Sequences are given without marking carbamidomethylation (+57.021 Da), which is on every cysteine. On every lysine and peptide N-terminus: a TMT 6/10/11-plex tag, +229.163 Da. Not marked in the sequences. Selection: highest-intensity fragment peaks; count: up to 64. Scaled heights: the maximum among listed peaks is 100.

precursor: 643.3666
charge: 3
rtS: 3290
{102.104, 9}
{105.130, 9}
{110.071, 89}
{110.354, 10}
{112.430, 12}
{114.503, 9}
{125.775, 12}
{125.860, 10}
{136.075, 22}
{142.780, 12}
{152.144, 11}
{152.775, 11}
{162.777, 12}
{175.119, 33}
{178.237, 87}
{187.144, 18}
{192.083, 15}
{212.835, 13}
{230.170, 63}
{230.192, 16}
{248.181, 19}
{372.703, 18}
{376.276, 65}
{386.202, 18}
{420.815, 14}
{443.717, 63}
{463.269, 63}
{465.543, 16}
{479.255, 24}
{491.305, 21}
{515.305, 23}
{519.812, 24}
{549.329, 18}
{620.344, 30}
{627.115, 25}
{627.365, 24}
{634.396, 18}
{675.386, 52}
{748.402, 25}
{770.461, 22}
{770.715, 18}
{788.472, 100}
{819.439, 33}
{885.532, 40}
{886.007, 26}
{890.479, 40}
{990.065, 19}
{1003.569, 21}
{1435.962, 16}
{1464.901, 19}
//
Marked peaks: 110.071 imm(H) | 230.170 whole tag | 376.276 y1 | 463.269 b7++ | 491.305 y2 | 519.812 b8++ | 620.344 y3 | 627.365 y9++ | 675.386 b5 | 748.402 y4 | 770.461 b6-H2O | 788.472 b6 | 819.439 y5 | 890.479 y6 | 1003.569 y7
Candidates:
1. SGLTSLHLAAQEDK 99%
Chemical formula: C78[13C]8H144N20[15N]2O27 | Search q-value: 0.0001 | Source protein: Ankyrin 2 (ANK2, A0ABI7Y0V4) | Residues: 709-722 | Protein's organism: Felis catus | Observed mass: 1927.078 Da

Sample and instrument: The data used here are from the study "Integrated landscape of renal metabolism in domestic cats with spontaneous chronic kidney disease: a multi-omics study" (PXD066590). The sample is from Felis catus. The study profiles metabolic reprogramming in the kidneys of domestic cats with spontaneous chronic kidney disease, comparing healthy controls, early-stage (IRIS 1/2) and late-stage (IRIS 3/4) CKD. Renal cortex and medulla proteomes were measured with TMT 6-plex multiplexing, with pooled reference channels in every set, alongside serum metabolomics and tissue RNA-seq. Sample details: material: kidney medulla. Proteins were subjected to digestion with trypsin. Run on Orbitrap Fusion Lumos.